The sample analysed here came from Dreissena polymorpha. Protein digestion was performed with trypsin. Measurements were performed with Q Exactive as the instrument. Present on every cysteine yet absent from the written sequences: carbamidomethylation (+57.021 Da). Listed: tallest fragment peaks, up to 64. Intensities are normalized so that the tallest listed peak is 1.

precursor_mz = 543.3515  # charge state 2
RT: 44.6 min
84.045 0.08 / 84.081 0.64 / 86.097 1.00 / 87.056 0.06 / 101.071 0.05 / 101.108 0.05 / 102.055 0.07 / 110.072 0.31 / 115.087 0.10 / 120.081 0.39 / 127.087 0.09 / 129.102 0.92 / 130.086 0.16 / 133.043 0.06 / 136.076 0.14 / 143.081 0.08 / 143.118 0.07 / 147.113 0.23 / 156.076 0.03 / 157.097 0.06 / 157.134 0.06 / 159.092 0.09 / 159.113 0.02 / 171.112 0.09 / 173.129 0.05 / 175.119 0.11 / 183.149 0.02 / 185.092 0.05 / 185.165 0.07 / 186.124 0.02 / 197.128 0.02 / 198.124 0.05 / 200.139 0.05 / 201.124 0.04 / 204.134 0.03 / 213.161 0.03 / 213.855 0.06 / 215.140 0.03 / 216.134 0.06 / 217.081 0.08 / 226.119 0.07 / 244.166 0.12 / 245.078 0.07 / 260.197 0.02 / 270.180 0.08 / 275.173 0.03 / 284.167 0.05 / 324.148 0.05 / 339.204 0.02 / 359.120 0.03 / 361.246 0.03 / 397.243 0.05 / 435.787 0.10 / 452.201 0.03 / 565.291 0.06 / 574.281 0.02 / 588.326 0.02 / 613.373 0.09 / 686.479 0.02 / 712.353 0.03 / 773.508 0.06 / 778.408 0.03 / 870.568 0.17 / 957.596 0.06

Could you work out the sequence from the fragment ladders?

The precursor at m/z 543.3515, charge 2+, has a neutral mass of 1084.688 Da.

The y ladder begins at 19.018 (water plus a proton) and is read from the C-terminus:
y1 147.113: +128.095 = K
y2 260.197: +113.084 = L/I
y3 361.246: +101.049 = T
y 686.479: +325.233 = a gap, not read here
y 773.508: +87.029 = S
y 870.568: +97.060 = P
y 957.596: +87.028 = S
Mass difference, last y ion to MH+: 128.10 = K

So far the sequence reads KSPS{325.233}TLK, with masses in place of the unread parts. Any L could be I.

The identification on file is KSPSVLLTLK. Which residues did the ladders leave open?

325.233: VLL, 325.237 by calculation
The peptide's calculated mass is 1084.686 Da.

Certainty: confident
Assigned peaks: 147.11 -> y1 | 260.20 -> y2 | 361.25 -> y3 | 686.48 -> y6 | 773.51 -> y7 | 870.57 -> y8 | 435.79 -> y8++ | 957.60 -> y9 | 216.13 -> b2 | 129.10 -> y1-H2O | 130.09 -> y1-NH3 | 198.12 -> b2-H2O | 101.11 -> a1 | 397.24 -> internal PSVL | 84.08 -> imm. K-NH3 | 86.10 -> imm. L/I